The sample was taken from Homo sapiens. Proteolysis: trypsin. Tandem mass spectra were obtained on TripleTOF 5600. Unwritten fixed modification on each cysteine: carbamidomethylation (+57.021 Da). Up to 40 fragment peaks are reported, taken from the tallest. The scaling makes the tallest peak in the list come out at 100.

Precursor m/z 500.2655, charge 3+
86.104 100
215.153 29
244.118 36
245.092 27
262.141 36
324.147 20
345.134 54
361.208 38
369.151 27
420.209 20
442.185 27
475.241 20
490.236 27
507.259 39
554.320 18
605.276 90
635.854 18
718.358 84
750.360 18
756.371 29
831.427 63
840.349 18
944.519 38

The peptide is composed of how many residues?
13 residues in total.

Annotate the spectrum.
262.141,y2 +DK
361.208,y3 +V
605.276,y5 +DE
718.358,y6 +I
831.427,y7 +L
944.519,y8 +I
345.134,b3 +TEN
442.185,b4 +P

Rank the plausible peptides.
TENPLILIDEVDK
Probability: 99%

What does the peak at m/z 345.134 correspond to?
m/z 345.134 is due to b3, that is, the first 3 residues (TEN), charge 1+.

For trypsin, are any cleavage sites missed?
It has none.

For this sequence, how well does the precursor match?
m/z calculated: 500.2715. Resulting error: -12.0 ppm.